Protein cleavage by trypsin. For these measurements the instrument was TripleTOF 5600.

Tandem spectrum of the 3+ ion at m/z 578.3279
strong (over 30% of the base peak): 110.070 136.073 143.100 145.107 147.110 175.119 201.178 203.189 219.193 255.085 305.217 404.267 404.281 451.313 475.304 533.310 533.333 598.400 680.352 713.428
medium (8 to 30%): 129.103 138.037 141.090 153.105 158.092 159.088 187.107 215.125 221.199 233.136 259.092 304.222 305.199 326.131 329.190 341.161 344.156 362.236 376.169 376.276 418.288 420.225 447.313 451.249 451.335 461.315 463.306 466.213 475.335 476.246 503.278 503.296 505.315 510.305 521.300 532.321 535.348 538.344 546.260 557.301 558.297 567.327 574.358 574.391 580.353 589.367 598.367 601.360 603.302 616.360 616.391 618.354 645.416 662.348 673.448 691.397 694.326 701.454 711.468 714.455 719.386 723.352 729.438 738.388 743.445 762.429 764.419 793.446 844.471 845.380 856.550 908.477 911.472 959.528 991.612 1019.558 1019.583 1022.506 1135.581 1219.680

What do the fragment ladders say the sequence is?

Precursor record: m/z 578.3279 | charge 3+ | neutral mass 1731.962 Da.

The b-ion series, read from the N-terminus, with a start of 1.007 (one proton):
b1 404.281: +403.274 = V with the terminal +304.21
b2 533.333: +129.052 = E
b3 680.352: +147.019 = M(+15.99)
b4 793.446: +113.094 = L/I
b5 908.477: +115.031 = D
b6 1022.506: +114.029 = N
b7 1135.581: +113.075 = L/I
Taking water and the last b ion from MH+ leaves 579.38 = a gap that fits F + K(+304.21) (order open)

These steps get as far as (itraq8)-VEM(ox)LDNL{579.38}, leaving the gaps open. L is written for L/I.

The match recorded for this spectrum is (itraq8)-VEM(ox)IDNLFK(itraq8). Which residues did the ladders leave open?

FK(itraq8) accounts for the 579.38 gap (calc. 579.369).
The whole peptide comes to 1731.969 Da, against 1731.962 measured.

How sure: very high, 99%
Annotated peaks:
y1	451.313
y3	711.468
b1	404.281
b2	533.333
b3	680.352
b4	793.446
b5	908.477
b6	1022.506
b7	1135.581
b3-CH4SO	616.360
b3-H2O	662.348
b4-CH4SO	729.438
b5-CH4SO	844.471